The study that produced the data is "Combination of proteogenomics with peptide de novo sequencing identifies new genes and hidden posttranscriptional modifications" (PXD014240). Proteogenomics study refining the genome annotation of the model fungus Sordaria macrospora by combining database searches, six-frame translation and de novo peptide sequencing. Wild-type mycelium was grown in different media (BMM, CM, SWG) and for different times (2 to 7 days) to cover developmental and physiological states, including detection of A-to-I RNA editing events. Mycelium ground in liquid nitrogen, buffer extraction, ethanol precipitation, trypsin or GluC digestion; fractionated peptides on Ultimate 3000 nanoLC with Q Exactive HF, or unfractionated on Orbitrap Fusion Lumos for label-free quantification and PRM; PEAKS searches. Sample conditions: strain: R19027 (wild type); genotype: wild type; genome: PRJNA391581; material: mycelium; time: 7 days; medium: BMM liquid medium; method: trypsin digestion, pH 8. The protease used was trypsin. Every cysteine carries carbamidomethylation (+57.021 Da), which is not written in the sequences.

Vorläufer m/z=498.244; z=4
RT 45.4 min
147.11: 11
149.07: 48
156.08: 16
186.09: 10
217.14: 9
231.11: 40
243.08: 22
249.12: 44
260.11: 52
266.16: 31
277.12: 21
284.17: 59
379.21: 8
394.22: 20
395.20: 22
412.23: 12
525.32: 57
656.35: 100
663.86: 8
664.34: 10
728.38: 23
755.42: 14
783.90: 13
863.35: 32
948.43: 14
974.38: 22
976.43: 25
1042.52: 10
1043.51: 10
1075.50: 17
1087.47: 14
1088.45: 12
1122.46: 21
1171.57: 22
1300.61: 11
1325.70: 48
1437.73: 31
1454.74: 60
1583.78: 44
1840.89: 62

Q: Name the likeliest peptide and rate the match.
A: MQFEEGERDLVMLQHK, probability 99%

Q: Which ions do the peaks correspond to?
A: y5+ 656.35, y15-H2O+ 1840.89, y12+ 1454.74, y2+ 284.17, y4+ 525.32, b2+ 260.11, y11+ 1325.70, int. FE-CO 249.12, y13+ 1583.78, y2-H2O+ 266.16, y12-NH3+ 1437.73, b2-NH3+ 243.08, y3-NH3+ 395.20, b9+ 1122.46, int. FE 277.12, y3-H2O+ 394.22, y6+ 755.42, y3+ 412.23, y1+ 147.11, int. LQH 379.21

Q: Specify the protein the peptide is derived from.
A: Saccharopine dehydrogenase [NADP(+), L-glutamate-forming] (SMACR_02595, A0A8S9A061), residues 341 to 356.

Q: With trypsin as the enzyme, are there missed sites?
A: 1 skipped, after R8.

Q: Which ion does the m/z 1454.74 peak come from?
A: The peak at m/z 1454.74 comes from y12+, that is, the last 12 residues (EGERDLVMLQHK), charge 1+.

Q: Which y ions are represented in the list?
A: y1, y2, y3, y4, y5, y6, y11, y12 and y13.